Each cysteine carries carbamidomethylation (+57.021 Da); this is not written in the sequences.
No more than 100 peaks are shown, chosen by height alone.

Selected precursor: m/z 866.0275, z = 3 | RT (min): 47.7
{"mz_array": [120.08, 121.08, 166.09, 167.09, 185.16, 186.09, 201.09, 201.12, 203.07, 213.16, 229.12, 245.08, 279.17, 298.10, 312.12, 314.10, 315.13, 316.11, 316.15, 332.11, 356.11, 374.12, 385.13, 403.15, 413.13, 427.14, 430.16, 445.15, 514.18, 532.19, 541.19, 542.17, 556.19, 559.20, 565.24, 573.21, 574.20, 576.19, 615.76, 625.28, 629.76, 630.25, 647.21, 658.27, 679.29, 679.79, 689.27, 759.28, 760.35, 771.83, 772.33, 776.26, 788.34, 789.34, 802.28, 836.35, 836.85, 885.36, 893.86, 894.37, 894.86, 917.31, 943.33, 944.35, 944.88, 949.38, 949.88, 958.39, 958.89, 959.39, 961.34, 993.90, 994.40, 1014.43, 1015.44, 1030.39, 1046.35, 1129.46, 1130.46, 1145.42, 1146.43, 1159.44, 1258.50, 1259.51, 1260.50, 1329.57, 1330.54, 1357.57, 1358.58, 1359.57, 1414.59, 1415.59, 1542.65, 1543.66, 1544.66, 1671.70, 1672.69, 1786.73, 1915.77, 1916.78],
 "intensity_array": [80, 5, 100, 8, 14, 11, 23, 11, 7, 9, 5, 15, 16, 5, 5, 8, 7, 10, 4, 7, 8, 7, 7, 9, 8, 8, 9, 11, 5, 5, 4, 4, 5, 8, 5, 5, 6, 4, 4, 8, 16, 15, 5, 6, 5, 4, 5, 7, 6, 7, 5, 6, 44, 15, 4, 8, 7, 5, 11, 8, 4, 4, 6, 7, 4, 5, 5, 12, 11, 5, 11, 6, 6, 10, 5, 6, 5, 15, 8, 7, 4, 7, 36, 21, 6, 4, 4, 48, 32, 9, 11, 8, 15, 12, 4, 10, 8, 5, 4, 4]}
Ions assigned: 166.09 y(1) +F, 279.17 y(2) +I, 213.16 b(2) +VL, 625.28 b(5) +DCH, 788.34 b(6) +Y, 1014.43 b(8) +PE, 1129.46 b(9) +D, 565.24 b(9) 2+, 1258.50 b(10) +E, 629.76 b(10) 2+, 1357.57 b(11) +V, 679.29 b(11) 2+, 1414.59 b(12) +G, 1542.65 b(13) +Q, 771.83 b(13) 2+, 1671.70 b(14) +E, 836.35 b(14) 2+, 1786.73 b(15) +D, 893.86 b(15) 2+, 1915.77 b(16) +E, 958.39 b(16) 2+, 993.90 b(17) 2+ +A, 1159.44 b(20) 2+ +ESD, 949.38 b(16)-H2O 2+, 185.16 a(2), 1329.57 a(11), 186.09 int(GQ), 201.09 int(EA), 201.12 int(LD-CO), 203.07 int(SD), 229.12 int(LD), 245.08 int(ED), 298.10 int(DEA-H2O), 314.10 int(ESD-H2O), 315.13 int(GQE), 316.11 int(DEA), 316.15 int(SDI), 332.11 int(ESD), 356.11 int(EDE-H2O), 374.12 int(EDE), 403.15 int(AESD), 430.16 int(GQED), 445.15 int(EDEA), 576.19 int(DCHY), 120.08 imm(F), 121.08 imm(F) 13C, 167.09 y(1) 13C, 679.79 b(11) 2+ 13C, 772.33 b(13) 2+ 13C, 789.34 b(6) 13C, 836.85 b(14) 2+ 13C, 894.37 b(15) 2+ 13C, 894.86 b(15) 2+ 13C2, 949.88 b(16)-H2O 2+ 13C, 958.89 b(16) 2+ 13C, 959.39 b(16) 2+ 13C2, 994.40 b(17) 2+ 13C, 1015.44 b(8) 13C, 1130.46 b(9) 13C, 1259.51 b(10) 13C, 1260.50 b(10) 13C2, 1358.58 b(11) 13C, 1359.57 b(11) 13C2, 1415.59 b(12) 13C, 1543.66 b(13) 13C, 1544.66 b(13) 13C2, 1672.69 b(14) 13C, 1916.78 b(16) 13C
What it could be:
#1 VLDCHYPEDEVGQEDEAESDIF, secure
Molecular formula: C110H158N26O45S; Calculated mass: 2595.0595 Da; Precursor error: +0.4 ppm; Taxon: Homo sapiens; Order taken from the database: V1-L2, D3-H5, P7-E8, E18-D20

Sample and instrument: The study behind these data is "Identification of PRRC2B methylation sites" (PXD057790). The biological material was derived from Homo sapiens. Sample details: strain: HEK 293T; extract: chymotrypsin digest. Digestion was done with chymotrypsin. Instrument and fragmentation method: Q Exactive, HCD.